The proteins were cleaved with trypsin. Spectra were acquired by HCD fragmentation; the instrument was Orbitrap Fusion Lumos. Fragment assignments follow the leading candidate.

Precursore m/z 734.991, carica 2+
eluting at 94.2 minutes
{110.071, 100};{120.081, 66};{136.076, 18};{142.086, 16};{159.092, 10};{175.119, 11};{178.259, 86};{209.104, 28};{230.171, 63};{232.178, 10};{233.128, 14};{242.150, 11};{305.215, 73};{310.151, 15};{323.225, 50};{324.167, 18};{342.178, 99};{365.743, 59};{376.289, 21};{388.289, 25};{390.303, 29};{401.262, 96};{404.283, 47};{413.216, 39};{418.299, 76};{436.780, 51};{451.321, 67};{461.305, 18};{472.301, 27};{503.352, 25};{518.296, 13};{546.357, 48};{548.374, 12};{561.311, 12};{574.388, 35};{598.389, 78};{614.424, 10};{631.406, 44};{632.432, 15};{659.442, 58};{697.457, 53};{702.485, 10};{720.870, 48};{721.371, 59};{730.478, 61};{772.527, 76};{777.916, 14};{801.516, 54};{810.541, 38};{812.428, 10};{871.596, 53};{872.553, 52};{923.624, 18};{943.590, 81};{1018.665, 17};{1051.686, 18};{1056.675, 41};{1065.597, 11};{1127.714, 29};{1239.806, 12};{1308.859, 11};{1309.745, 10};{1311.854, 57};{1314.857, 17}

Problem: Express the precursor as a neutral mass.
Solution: 1467.967 Da, from (m/z − 1.00728) × 2.

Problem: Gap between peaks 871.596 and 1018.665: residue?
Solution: The spacing of 147.069 matches phenylalanine (F), whose residue mass is 147.068.

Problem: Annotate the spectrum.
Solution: 120.081 imm F, 305.215 cleaved tag, 390.303 a1, 418.299 b1, 451.321 y1, 546.357 b2, 598.389 y2, 659.442 b3, 697.457 y3, 772.527 b4, 810.541 y4, 871.596 b5, 923.624 y5, 1018.665 b6, 1051.686 y6

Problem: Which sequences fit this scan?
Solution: (tmtpro)-IQLLVFK(tmtpro) (0.99)